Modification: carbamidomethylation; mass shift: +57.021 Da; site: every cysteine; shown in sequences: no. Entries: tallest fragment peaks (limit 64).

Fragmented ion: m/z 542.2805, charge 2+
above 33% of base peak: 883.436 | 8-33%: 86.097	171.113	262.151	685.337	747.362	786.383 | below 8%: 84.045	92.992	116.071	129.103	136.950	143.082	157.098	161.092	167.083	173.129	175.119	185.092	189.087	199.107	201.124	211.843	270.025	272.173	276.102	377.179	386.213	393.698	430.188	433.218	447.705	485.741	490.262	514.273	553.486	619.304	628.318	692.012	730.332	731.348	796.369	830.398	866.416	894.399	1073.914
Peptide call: LSPTGNQNPR - 0.99
Mods: none | Error: -0.4 ppm | Explained intensity: 72% | Bonds covered: 9 of 9
Peak identities:
84.045 → imm Q-NH3
86.097 → imm L/I
157.098 → SP-CO internal
167.083 → SP-H2O internal
171.113 → PT-CO internal
173.129 → a2+
175.119 → y1+
185.092 → SP internal
199.107 → PT internal
201.124 → b2+
272.173 → y2+
386.213 → y3+
393.698 → y7++
433.218 → y8-H2O++
485.741 → y9++
514.273 → y4+
628.318 → y5+
685.337 → y6+
786.383 → y7+
866.416 → y8-NH3+
883.436 → y8+

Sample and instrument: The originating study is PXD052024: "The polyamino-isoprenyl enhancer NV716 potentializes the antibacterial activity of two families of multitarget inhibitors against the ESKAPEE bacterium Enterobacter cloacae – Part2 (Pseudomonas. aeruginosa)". The origin of the sample is Pseudomonas aeruginosa BWHPSA046. Conditions of this sample: strain: PAO1; material: total cell lysate; extract: streptavidin enrichment of desthiobiotin-clicked proteins. Protein digestion was performed with trypsin. The experiment used Q Exactive Plus as its mass spectrometer. Fragment m/z values are singly charged equivalents where a charge could be assigned, and as recorded otherwise.